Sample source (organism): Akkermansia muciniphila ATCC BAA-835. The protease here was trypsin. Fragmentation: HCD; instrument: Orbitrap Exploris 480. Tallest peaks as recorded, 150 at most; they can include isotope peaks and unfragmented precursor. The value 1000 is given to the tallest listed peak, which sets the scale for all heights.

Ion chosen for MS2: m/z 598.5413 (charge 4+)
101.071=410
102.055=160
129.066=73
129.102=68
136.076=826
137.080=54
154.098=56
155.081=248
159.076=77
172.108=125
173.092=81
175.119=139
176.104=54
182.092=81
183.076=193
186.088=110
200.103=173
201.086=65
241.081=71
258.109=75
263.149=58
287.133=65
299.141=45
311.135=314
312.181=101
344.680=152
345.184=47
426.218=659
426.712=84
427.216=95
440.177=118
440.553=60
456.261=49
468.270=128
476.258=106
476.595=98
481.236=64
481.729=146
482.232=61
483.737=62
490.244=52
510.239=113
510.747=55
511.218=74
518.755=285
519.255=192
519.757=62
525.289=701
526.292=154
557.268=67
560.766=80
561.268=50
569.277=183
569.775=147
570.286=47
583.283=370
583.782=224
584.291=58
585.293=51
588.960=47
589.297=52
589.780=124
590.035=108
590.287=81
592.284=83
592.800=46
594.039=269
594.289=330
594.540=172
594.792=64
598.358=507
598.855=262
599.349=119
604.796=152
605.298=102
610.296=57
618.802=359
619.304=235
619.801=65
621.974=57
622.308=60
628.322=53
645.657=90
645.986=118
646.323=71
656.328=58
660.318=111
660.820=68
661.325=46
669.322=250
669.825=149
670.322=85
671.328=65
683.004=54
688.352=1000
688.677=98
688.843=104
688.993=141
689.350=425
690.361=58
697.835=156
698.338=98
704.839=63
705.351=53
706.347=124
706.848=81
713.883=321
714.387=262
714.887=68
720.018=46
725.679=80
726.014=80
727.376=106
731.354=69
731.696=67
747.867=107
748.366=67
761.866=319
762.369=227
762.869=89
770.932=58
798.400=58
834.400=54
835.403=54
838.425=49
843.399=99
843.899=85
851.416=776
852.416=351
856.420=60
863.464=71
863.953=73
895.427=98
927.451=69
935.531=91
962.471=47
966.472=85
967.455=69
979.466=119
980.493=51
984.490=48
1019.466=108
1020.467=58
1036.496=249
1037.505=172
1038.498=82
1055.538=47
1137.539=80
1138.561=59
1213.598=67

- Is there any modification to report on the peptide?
  No modifications to list.

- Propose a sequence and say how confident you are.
  QAQEAVREAAEATGQYYVNHR, probability 99%

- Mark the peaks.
  175.119 y1
312.181 y2
426.218 y3
525.289 y4
263.149 y4^2+
688.352 y5
344.680 y5^2+
851.416 y6
979.466 y7
490.244 y7^2+
1036.496 y8
518.755 y8^2+
1137.539 y9
569.277 y9^2+
604.796 y10^2+
669.322 y11^2+
704.839 y12^2+
588.960 y15^3+
621.974 y16^3+
645.657 y17^3+
688.677 y18^3+
731.354 y19^3+
200.103 b2
592.284 b11^2+
834.400 y6-NH3
481.729 y7-NH3^2+
1019.466 y8-NH3
560.766 y9-NH3^2+
660.318 y11-H2O^2+
182.092 b2-H2O
183.076 b2-NH3
311.135 b3-NH3
440.177 b4-NH3
510.239 b5-H2O
511.218 b5-NH3
895.427 b8-NH3
966.472 b9-NH3
483.737 b9-NH3^2+
583.283 b11-H2O^2+
618.802 b12-H2O^2+
697.835 b14-H2O^2+
761.866 b15-H2O^2+
843.399 b16-H2O^2+
101.071 a1
172.108 a2
594.039 p-H2O^4+
594.289 p-NH3^4+
155.081 internal-AT-H2O
159.076 internal-TG
173.092 internal-AT
186.088 internal-GQ
201.086 internal-EA
258.109 internal-QE
287.133 internal-TGQ
102.055 immonium E
136.076 immonium Y
137.080 immonium Y M+1
345.184 y5^2+ M+1
482.232 y7-NH3^2+ M+1
519.255 y8^2+ M+1
519.757 y8^2+ M+2
526.292 y4 M+1
561.268 y9-NH3^2+ M+1
569.775 y9^2+ M+1
583.782 b11-H2O^2+ M+1
589.297 y15^3+ M+1
594.540 p-NH3^4+ M+1
594.792 p-NH3^4+ M+2
605.298 y10^2+ M+1
619.304 b12-H2O^2+ M+1
619.801 b12-H2O^2+ M+2
622.308 y16^3+ M+1
645.986 y17^3+ M+1
646.323 y17^3+ M+2
660.820 y11-H2O^2+ M+1
661.325 y11-H2O^2+ M+2
669.825 y11^2+ M+1
670.322 y11^2+ M+2
698.338 b14-H2O^2+ M+1
762.369 b15-H2O^2+ M+1
762.869 b15-H2O^2+ M+2
835.403 y6-NH3 M+1
843.899 b16-H2O^2+ M+1
852.416 y6 M+1
1020.467 y8-NH3 M+1
1037.505 y8 M+1

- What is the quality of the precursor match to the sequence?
  Against the calculated m/z of 598.5414, the error is -0.1 ppm.

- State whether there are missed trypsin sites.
  The number of missed sites is 1: after R7.

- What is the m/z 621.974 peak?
  mz=621.974; ion=y16^3+; description=the last 16 residues (VREAAEATGQYYVNHR), charge 3+